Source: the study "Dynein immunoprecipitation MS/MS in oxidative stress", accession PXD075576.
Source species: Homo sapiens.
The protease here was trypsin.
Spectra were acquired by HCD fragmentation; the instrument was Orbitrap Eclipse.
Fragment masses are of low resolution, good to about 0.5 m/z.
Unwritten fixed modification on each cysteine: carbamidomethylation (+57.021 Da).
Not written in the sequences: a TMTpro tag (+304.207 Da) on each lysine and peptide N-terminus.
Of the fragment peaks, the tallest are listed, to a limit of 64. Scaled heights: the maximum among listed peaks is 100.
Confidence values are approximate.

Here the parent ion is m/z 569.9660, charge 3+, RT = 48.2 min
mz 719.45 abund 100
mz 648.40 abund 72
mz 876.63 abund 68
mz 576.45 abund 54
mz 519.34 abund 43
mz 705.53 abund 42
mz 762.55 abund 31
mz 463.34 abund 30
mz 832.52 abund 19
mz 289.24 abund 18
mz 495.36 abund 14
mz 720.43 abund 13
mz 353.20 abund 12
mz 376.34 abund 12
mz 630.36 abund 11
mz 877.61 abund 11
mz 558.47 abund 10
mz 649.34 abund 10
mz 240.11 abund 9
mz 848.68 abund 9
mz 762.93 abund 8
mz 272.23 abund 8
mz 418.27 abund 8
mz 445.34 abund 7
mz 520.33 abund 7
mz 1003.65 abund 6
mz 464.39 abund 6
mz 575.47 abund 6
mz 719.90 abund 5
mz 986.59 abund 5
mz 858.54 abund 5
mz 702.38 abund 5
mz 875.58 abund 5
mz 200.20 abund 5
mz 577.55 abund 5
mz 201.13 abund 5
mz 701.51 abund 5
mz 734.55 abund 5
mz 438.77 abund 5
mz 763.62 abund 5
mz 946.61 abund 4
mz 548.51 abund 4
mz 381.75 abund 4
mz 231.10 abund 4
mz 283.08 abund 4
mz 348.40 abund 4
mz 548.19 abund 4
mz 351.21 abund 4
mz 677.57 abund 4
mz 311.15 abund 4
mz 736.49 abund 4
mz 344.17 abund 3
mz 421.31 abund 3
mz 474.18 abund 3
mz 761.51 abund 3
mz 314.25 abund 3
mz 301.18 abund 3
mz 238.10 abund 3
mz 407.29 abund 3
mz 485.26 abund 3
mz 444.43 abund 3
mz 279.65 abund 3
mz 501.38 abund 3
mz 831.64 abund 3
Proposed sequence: ASLEGNLAETENR
Estimated confidence: almost certain
Share of listed intensity explained: 80%; Backbone bonds with an ion: 11 of 12; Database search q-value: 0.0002; Protein match: Keratin, type I cytoskeletal 17 (KRT17, Q04695); Species: Homo sapiens; Order not fixed by the main ion series: N12-R13
Peak annotations: 272.23 = y2-NH3 | 289.24 = y2 | 348.40 = a1 | 353.20 = b4++ | 376.34 = b1 | 418.27 = y3 | 445.34 = b2-H2O | 463.34 = b2 | 464.39 = b2 13C | 495.36 = b7++ | 501.38 = y4-H2O | 519.34 = y4 | 520.33 = y4 13C | 548.51 = a3 | 558.47 = b3-H2O | 576.45 = b3 | 577.55 = b3 13C | 630.36 = y5-H2O | 648.40 = y5 | 649.34 = y5 13C | 705.53 = b4 | 719.45 = y6 | 734.55 = a5 | 762.55 = b5 | 832.52 = y7 | 858.54 = b6-H2O | 876.63 = b6 | 877.61 = b6 13C | 946.61 = y8 | 986.59 = y9-NH3 | 1003.65 = y9